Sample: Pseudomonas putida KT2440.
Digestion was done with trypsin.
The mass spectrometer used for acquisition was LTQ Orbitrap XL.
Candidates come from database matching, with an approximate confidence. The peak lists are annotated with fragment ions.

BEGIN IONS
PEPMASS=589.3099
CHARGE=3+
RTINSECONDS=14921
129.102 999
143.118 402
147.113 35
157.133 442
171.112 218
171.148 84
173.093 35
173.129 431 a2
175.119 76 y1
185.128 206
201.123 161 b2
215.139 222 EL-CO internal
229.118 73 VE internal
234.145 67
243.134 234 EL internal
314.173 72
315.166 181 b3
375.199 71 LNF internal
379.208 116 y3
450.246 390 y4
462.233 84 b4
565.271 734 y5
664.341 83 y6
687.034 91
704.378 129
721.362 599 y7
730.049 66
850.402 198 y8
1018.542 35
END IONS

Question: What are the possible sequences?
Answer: SLNFIVELEGVDAFGR
Match confidence: 99%
Close rivals: none in contention

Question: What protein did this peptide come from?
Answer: Polyphosphate kinase (ppk, Q88CG4), residues 193 to 208.

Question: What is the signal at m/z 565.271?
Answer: m/z 565.271: y5, the last 5 residues (DAFGR), charge 1+.